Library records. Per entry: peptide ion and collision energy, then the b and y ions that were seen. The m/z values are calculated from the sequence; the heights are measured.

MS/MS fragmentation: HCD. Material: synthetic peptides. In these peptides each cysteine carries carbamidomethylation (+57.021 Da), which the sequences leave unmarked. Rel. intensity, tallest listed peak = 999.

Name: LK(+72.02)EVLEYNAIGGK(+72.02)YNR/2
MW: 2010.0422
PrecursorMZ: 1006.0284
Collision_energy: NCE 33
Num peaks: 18
175.119 305 y1+
289.162 95 y2+
314.207 957 b2+
443.250 976 b3+
452.225 123 y3+
542.318 276 b4+
652.341 56 y4+
709.363 244 y5+
766.384 972 y6+
879.468 444 y7+
950.505 378 y8+
1064.548 563 y9+
1132.589 61 b9+
1227.612 999 y10+
1356.654 869 y11+
1469.738 816 y12+
1568.807 281 y13+
1697.849 300 y14+

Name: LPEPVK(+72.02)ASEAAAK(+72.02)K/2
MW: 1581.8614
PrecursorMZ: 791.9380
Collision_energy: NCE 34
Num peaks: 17
147.113 409 y1+
211.144 396 b2+
340.187 316 b3+
347.229 562 y2+
418.266 265 y3+
489.303 156 y4+
560.340 127 y5+
622.348 999 y11++
735.396 194 y13++
736.424 94 b6+
776.415 542 y7+
807.461 102 b7+
847.452 660 y8+
1047.568 732 y9+
1146.636 135 y10+
1243.689 909 y11+
1372.732 287 y12+

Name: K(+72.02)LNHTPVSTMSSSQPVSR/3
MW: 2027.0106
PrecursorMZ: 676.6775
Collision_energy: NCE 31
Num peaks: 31
175.119 503 y1+
229.640 14 y4++
262.151 102 y2+
314.207 61 b2+
333.682 70 b5++
337.185 15 y6++
382.208 31 b6++
424.217 22 y8++
428.250 108 b3+
431.743 152 b7++
458.272 748 y4+
525.783 36 b9++
565.309 60 b4+
586.331 165 y5+
633.311 181 y12++
634.819 28 b11++
666.357 315 b5+
673.363 159 y6+
678.335 82 b12++
760.395 296 y7+
763.410 11 b6+
847.427 999 y8+
857.912 14 y16++
862.478 153 b7+
949.510 82 b8+
978.467 122 y9+
1050.558 139 b9+
1079.515 109 y10+
1166.547 19 y11+
1181.598 26 b10+
1265.615 4 y12+

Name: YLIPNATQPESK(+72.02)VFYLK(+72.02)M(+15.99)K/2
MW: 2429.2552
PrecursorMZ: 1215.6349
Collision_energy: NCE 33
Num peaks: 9
147.113 109 y1+
277.155 999 b2+
294.148 271 y2+
494.264 183 y3+
607.348 251 y4+
770.412 184 y5+
917.480 342 y6+
1016.549 180 y7+
1529.792 312 y11+

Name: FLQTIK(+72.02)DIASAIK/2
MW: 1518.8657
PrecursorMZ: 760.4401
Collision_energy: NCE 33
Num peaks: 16
147.113 317 y1+
260.197 161 y2+
261.160 512 b2+
331.234 147 y3+
389.218 235 b3+
418.266 442 y4+
459.269 71 y8++
489.303 378 y5+
490.266 180 b4+
515.811 46 y9++
602.387 325 y6+
717.414 597 y7+
917.530 999 y8+
1030.614 458 y9+
1131.662 835 y10+
1259.721 221 y11+

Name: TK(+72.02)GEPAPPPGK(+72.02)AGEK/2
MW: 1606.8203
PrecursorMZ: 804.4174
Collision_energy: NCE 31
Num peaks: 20
147.113 588 y1+
302.171 440 b2+
359.193 514 b3+
404.214 93 y4+
476.759 257 y9++
488.235 440 b4+
560.803 101 y11++
604.330 17 y5+
656.325 195 b6+
661.352 8 y6+
753.378 61 b7+
758.404 74 y7+
850.430 15 b8+
855.457 245 y8+
952.510 999 y9+
1023.547 105 y10+
1120.600 527 y11+
1249.642 27 y12+
1275.658 20 b12+
1306.664 146 y13+

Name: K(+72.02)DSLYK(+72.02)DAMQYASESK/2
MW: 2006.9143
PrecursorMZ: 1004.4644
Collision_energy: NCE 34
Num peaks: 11
147.113 610 y1+
234.145 428 y2+
316.150 949 b2+
403.182 999 b3+
450.219 461 y4+
516.266 136 b4+
521.257 303 y5+
684.320 310 y6+
812.378 139 y7+
1014.456 196 y9+
1129.483 301 y10+

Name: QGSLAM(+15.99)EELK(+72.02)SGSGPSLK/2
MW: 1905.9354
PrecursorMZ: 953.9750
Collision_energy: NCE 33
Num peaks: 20
147.113 222 y1+
186.087 176 b2+
260.197 225 y2+
273.119 261 b3+
347.229 65 y3+
386.203 33 b4+
444.282 300 y4+
457.241 52 b5+
501.303 384 y5+
523.298 79 y10++
588.335 177 y6+
645.357 510 y7+
732.389 999 y8+
932.505 644 y9+
975.445 50 b9+
1045.589 511 y10+
1174.631 457 y11+
1303.674 538 y12+
1450.709 274 y13+
1521.746 272 y14+

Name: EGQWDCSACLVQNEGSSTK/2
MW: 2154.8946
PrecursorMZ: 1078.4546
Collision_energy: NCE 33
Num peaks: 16
147.113 235 y1+
248.160 168 y2+
315.130 608 b3+
335.193 224 y3+
422.225 215 y4+
479.246 865 y5+
608.289 475 y6+
722.332 888 y7+
850.390 999 y8+
949.458 990 y9+
1062.543 430 y10+
1222.573 493 y11+
1293.610 495 y12+
1380.642 410 y13+
1540.673 241 y14+
1655.700 145 y15+

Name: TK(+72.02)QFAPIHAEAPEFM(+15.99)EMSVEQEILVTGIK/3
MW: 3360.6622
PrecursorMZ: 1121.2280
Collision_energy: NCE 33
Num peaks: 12
147.113 508 y1+
302.171 800 b2+
317.218 532 y3+
418.266 811 y4+
430.230 528 b3+
517.334 744 y5+
1000.604 414 y9+
1129.646 833 y10+
1228.715 385 y11+
1266.648 999 b11+
1315.747 557 y12+
1446.787 487 y13+

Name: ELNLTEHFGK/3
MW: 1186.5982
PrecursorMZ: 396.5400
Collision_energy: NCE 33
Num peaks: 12
147.113 930 y1+
204.134 577 y2+
243.134 82 b2+
244.634 146 y4++
309.156 79 y5++
351.203 999 y3+
359.680 282 y6++
488.262 762 y4+
617.304 363 y5+
700.351 81 b6+
718.352 795 y6+
831.436 75 y7+

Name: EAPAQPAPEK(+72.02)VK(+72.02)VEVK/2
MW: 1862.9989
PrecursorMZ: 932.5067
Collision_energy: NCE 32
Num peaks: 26
147.113 114 y1+
201.087 77 b2+
246.181 99 y2+
369.177 126 b4+
375.224 112 y3+
474.292 67 y4+
497.235 141 b5+
594.288 4 b6+
600.348 172 y9++
635.866 18 y10++
665.325 7 b7+
674.408 146 y5+
684.393 143 y11++
762.378 12 b8+
773.477 43 y6+
832.467 30 y14++
867.985 10 y15++
973.593 34 y7+
1091.537 8 b10+
1102.635 4 y8+
1199.688 409 y9+
1270.725 83 y10+
1367.778 999 y11+
1390.721 3 b12+
1495.837 7 y12+
1566.874 50 y13+

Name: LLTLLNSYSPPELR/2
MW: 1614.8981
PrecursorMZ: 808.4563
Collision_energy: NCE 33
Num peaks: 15
175.119 253 y1+
227.175 395 b2+
288.203 235 y2+
328.223 543 b3+
441.307 135 b4+
514.298 55 y4+
611.351 659 y5+
698.383 466 y6+
861.446 366 y7+
948.479 492 y8+
1005.562 207 b9+
1062.521 999 y9+
1175.605 500 y10+
1288.690 156 y11+
1389.737 219 y12+

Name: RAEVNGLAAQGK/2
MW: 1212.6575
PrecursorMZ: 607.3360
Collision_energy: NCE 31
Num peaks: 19
147.113 511 y1+
204.134 921 y2+
294.179 14 y6++
332.193 525 y3+
357.188 78 b3+
370.706 95 b7++
403.230 361 y4+
406.225 591 b8++
429.246 33 y9++
441.743 39 b9++
456.257 37 b4+
474.267 300 y5+
534.283 167 b11++
627.321 279 b6+
740.405 188 b7+
811.442 999 b8+
882.479 571 b9+
1010.538 425 b10+
1067.559 91 b11+